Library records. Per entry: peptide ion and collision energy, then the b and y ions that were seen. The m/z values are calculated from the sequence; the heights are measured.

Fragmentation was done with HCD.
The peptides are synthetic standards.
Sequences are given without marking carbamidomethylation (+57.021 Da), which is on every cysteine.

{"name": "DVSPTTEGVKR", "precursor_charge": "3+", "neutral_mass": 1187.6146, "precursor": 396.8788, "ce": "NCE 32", "x": [175.119,215.103,230.156,294.677,302.135,303.214,345.201,395.725,402.282,444.251,459.304,487.767,588.346,689.394,790.442,887.495], "I": [0.24,0.35,0.06,0.03,0.04,0.09,0.13,0.25,0.04,0.61,0.53,0.28,0.48,0.95,1.00,0.05], "annotation": ["y1","b2","y4++","y5++","b3","y2","y6++","y7++","y3","y8++","y4","y9++","y5","y6","y7","y8"]}

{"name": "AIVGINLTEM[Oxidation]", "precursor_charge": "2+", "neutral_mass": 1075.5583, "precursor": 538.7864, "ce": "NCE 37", "x": [166.053,185.128,284.197,295.096,341.218,396.144,509.228,568.345,623.271,681.429,793.376], "I": [1.00,0.52,0.04,0.14,0.22,0.19,0.02,0.03,0.02,0.02,0.02], "annotation": ["y1","b2","b3","y2","b4","y3","y4","b6","y5","b7","y7"]}

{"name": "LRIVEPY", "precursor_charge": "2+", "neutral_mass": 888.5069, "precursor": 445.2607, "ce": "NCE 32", "x": [182.081,270.192,279.134,306.197,383.277,482.345,611.388,708.440], "I": [0.07,0.10,0.61,0.01,0.07,0.23,1.00,0.03], "annotation": ["y1","b2","y2","b5++","b3","b4","b5","b6"]}

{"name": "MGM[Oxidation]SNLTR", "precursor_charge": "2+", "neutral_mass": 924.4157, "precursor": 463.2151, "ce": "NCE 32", "x": [175.119,189.069,276.167,336.105,369.184,389.251,397.695,423.137,503.294,590.326,737.361,794.383], "I": [0.21,0.30,0.27,0.10,0.08,0.20,0.02,0.01,0.28,1.00,0.22,0.77], "annotation": ["y1","b2","y2","b3","y6++","y3","y7++","b4","y4","y5","y6","y7"]}

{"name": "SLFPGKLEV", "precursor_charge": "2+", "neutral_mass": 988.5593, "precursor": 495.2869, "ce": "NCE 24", "x": [118.086,201.123,321.695,348.192,395.229,545.329,642.382,743.445,789.451,872.488], "I": [0.03,0.38,0.13,0.17,0.53,0.04,1.00,0.01,0.31,0.04], "annotation": ["y1","b2","y6++","b3","y7++","y5","y6","b7","y7","b8"]}